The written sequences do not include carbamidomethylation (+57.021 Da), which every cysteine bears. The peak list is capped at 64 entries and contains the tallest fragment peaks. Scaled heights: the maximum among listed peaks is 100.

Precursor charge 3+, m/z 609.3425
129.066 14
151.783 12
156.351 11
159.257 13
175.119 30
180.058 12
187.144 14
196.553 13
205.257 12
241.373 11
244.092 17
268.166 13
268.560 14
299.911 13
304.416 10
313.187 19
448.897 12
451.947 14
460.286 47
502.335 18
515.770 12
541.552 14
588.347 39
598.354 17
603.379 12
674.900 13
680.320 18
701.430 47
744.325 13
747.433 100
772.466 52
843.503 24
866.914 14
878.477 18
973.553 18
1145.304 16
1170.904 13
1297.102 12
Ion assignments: y1 +R (175.12) | y4 +AIT (460.29) | y5 +Q (588.35) | y6 +L (701.43) | y7 +A (772.47) | y8 +A (843.50) | b6 (598.35) | b3-18 (268.17) | int. LQA (313.19)
Candidates:
  ATLQAIGAQEAALQAITR (strong, 90%)
PTMs: none; Theoretical neutral mass: 1825.0058 Da; Explained intensity: 37%; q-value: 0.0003; Taxon: Sparus aurata; Observed mass: 1825.006 Da

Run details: The sample was prepared from Sparus aurata. Experimental condition: material: liver; trial: overcrowding; time: 54 days. Proteins were cut into peptides with trypsin. Spectra were acquired on Q Exactive.